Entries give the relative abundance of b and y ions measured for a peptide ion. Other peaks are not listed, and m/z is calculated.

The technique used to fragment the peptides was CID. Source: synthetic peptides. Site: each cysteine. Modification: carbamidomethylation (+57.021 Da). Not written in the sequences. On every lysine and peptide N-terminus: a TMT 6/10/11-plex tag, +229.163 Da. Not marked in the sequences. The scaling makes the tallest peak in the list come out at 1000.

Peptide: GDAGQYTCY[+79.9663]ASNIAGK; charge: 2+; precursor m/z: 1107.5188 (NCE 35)
376.276=220 (y1);402.219=1000 (b2);433.297=560 (y2);473.256=270 (b3);504.334=740 (y3);530.277=210 (b4);617.418=320 (y4);658.336=690 (b5)
697.323=20 (y10²⁺);731.461=300 (y5);818.493=510 (y6);821.399=670 (b6);871.395=50 (y13²⁺);889.530=390 (y7);906.913=30 (y14²⁺);922.447=310 (b7)
964.427=20 (y15²⁺);1082.477=180 (b8);1132.560=170 (y8);1292.591=260 (y9);1325.507=180 (b9);1393.638=620 (y10);1396.544=300 (b10);1483.576=70 (b11)
1556.702=370 (y11);1597.619=240 (b12);1684.760=70 (y12);1710.703=400 (b13);1741.782=280 (y13);1781.740=400 (b14);1812.819=590 (y14);1838.762=150 (b15)
1927.846=50 (y15)

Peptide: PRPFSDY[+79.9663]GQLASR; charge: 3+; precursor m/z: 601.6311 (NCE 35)
175.119=40 (y1);242.166=110 (b2²⁺);262.151=70 (y2);287.669=10 (y5²⁺);290.692=20 (b3²⁺);316.180=30 (y6²⁺);327.223=10 (b1);333.188=130 (y3)
364.226=290 (b4²⁺);407.742=160 (b5²⁺);437.695=20 (y7²⁺);446.272=160 (y4);465.256=1000 (b6²⁺);483.324=110 (b2);495.208=20 (y8²⁺);538.724=60 (y9²⁺)
574.331=160 (y5);580.377=310 (b3);586.771=250 (b7²⁺);612.258=30 (y10²⁺);615.281=110 (b8²⁺);631.352=150 (y6);660.785=50 (y11²⁺);679.311=260 (b9²⁺)
727.445=120 (b4);735.853=120 (b10²⁺);738.835=50 (y12²⁺);771.371=150 (b11²⁺);814.477=140 (b5);814.887=260 (b12²⁺);874.382=360 (y7);929.504=30 (b6)
989.409=90 (y8);1076.441=80 (y9);1229.555=10 (b8);1320.562=40 (y11);1357.614=10 (b9)

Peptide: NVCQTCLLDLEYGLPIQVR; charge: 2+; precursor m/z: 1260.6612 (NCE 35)
402.246=20 (y3);443.282=70 (b2);594.343=10 (y10²⁺);603.312=100 (b3);612.383=360 (y5);708.398=20 (y12²⁺);725.467=40 (y6);731.371=110 (b4)
782.488=180 (y7);832.418=120 (b5);945.552=460 (y8);992.449=130 (b6);1039.524=10 (y17²⁺);1074.594=160 (y9);1089.058=20 (y18²⁺);1105.533=210 (b7)
1187.678=1000 (y10);1218.617=330 (b8);1302.705=310 (y11);1333.644=920 (b9);1415.789=190 (y12);1446.728=160 (b10);1528.873=80 (y13);1575.771=330 (b11)
1688.904=110 (y14);1738.834=130 (b12);1789.952=160 (y15);1795.856=110 (b13);1908.940=280 (b14);1918.010=60 (y16)

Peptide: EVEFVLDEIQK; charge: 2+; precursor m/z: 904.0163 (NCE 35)
359.213=320 (b1);376.276=410 (y1);458.281=240 (b2);487.790=80 (y6²⁺);504.334=220 (y2);587.324=380 (b3);617.418=280 (y3);724.914=10 (y10²⁺)
734.392=380 (b4);746.461=1000 (y4);833.461=490 (b5);861.488=390 (y5);946.545=220 (b6);974.572=440 (y6);1061.572=990 (b7);1073.640=210 (y7)
1190.614=290 (b8);1220.709=360 (y8);1303.698=190 (b9);1349.751=260 (y9);1431.757=180 (b10);1448.820=310 (y10)

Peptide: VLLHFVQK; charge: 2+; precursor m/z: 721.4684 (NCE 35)
329.239=360 (b1);346.736=20 (b4²⁺);375.739=20 (y4²⁺);376.276=540 (y1);442.323=630 (b2);444.269=70 (y5²⁺);500.811=30 (y6²⁺);504.334=460 (y2)
533.834=40 (b7²⁺);555.407=810 (b3);557.353=120 (y7²⁺);603.403=590 (y3);692.466=490 (b4);750.471=650 (y4);839.534=450 (b5);887.530=1000 (y5)
938.602=280 (b6);1000.614=460 (y6);1066.661=250 (b7);1113.698=400 (y7)

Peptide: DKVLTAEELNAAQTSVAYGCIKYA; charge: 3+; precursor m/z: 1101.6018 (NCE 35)
345.197=49 (b1);508.331=16 (b5²⁺);543.850=33 (b6²⁺);587.810=16 (y8²⁺);608.371=115 (b7²⁺);610.376=197 (y3);672.892=213 (b8²⁺);702.455=33 (b2)
723.460=98 (y4);729.434=213 (b9²⁺);731.384=16 (y11²⁺);786.456=574 (b10²⁺);795.413=33 (y12²⁺);801.523=49 (b3);821.974=885 (b11²⁺);857.493=705 (b12²⁺)
866.451=131 (y14²⁺);883.491=213 (y5);914.608=98 (b4);921.522=1000 (b13²⁺);923.472=82 (y15²⁺);940.512=853 (y6);972.046=738 (b14²⁺);980.014=33 (y16²⁺)
1015.655=377 (b5);1044.535=16 (y17²⁺);1065.096=426 (b16²⁺);1086.692=66 (b6);1103.576=16 (y7);1174.613=885 (y8);1182.147=738 (b18²⁺);1210.657=279 (b19²⁺)
1215.735=66 (b7);1273.681=197 (y9);1290.673=148 (b20²⁺);1344.777=66 (b8);1347.215=246 (b21²⁺);1360.713=312 (y10);1457.862=82 (b9);1461.761=180 (y11)
1479.804=16 (y23²⁺);1571.905=82 (b10);1589.819=98 (y12);1642.942=98 (b11);1660.857=49 (y13);1713.979=66 (b12);1731.894=16 (y14);1842.037=16 (b13)